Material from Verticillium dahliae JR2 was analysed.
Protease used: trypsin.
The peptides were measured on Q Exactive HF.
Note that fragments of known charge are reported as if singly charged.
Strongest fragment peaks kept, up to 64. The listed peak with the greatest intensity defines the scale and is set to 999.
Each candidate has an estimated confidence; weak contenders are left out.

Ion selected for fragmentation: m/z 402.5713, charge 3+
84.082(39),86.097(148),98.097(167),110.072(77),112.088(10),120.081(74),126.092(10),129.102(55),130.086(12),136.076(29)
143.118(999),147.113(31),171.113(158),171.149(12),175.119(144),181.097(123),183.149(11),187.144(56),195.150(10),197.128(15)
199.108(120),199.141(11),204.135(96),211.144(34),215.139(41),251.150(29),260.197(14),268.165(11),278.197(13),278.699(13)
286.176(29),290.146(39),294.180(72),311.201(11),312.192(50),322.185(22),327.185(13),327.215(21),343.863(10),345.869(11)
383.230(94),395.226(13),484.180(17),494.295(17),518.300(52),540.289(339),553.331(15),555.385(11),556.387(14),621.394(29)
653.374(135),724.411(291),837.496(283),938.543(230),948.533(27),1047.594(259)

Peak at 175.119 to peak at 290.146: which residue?
A residue mass of 115.027, that of aspartate (D), matches the observed gap of 115.027.

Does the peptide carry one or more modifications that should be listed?
Yes, the peptide carries carbamidomethylation on the N-terminus.

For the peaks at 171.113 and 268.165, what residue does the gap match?
The residue mass of proline (P) is 97.053, which matches the gap of 97.052.

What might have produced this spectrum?
[+57.0215]-IPTLAIHLDR
Est. probability: 85%
Close rivals: none close

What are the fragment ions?
y1 175.119 | y2 290.146 | y4 540.289 | y5 653.374 | y6 724.411 | y7 837.496 | y8 938.543 | y9^2+ 518.300 | y9^3+ 345.869 | b1 171.113 | b2 268.165 | b5 553.331 | a1 143.118 | internal PT-H2O 181.097 | internal TL-CO 187.144 | internal TL-H2O 197.128 | internal PT 199.108 | internal TL 215.139 | internal IH 251.150 | internal TLA 286.176 | internal PTL-H2O 294.180 | internal PTL 312.192 | internal AIH 322.185 | internal PTLA 383.230 | imm L/I 86.097 | imm H 110.072 | imm R-NH3 112.088